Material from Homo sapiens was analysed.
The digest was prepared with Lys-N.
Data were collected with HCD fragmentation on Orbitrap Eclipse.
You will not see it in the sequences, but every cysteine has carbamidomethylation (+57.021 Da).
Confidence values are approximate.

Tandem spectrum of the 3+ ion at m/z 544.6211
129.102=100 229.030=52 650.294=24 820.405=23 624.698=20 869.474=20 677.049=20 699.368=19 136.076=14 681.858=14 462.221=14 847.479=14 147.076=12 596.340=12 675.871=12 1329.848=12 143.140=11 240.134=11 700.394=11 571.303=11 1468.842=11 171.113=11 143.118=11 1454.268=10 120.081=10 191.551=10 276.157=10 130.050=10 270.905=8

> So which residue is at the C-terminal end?
Residue: glutamate (E).

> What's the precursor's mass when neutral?
1630.841 Da, obtained as 3 × (m/z − 1.00728).

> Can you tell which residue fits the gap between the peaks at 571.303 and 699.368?
A gap of 128.065 fits glutamine (Q), residue mass 128.059.

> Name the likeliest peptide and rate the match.
- KELAEQLGLSTGEKE	0.99

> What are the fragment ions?
ion	m/z
y1-H2O	130.050
b2-H2O	240.134
y2	276.157
y4	462.221
b5	571.303
y6	650.294
b6	699.368
y8	820.405
b8	869.474